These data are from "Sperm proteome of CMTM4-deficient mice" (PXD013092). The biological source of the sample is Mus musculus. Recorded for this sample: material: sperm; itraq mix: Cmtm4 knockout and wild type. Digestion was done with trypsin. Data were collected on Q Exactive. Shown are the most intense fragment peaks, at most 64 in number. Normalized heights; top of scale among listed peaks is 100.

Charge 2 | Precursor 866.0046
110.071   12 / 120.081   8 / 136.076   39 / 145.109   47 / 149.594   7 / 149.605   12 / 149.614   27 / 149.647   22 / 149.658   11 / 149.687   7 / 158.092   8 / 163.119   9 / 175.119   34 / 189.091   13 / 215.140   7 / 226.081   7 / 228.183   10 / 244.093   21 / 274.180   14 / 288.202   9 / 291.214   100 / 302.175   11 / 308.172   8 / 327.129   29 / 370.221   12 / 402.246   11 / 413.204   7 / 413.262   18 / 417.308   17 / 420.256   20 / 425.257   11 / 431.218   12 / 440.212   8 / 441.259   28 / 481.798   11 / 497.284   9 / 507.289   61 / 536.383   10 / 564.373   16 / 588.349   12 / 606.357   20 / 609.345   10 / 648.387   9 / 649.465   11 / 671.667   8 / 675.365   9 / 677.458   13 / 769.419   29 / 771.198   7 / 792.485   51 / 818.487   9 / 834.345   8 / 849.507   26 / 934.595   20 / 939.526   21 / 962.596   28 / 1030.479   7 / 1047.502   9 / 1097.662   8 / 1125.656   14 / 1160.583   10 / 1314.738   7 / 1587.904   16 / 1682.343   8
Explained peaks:
291.214 y1
420.256 y2
507.289 y3
606.357 y4
769.419 y5
939.526 y7
417.308 b1
564.373 b2
677.458 b3
792.485 b4
849.507 b5
425.257 b5^2
962.596 b6
481.798 b6^2
1125.656 b7
402.246 y2-H2O
588.349 y4-H2O
536.383 a2
649.465 a3
934.595 a6
1097.662 a7
120.081 F immonium
136.076 Y immonium
145.109 tag ion
Possible sequences:
- [iTRAQ4plex]-K[iTRAQ4plex]FLDGIYVSEK[iTRAQ4plex], 0.99
PTMs: an iTRAQ 4-plex tag on the N-terminus, an iTRAQ 4-plex tag on K1 and an iTRAQ 4-plex tag on K11
Calculated monoisotopic mass: 1729.9980 Da
Error: -1.9 ppm
Intensity explained: 55%
Bonds covered: 10 of 10
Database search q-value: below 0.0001
Stretches of unproven order: none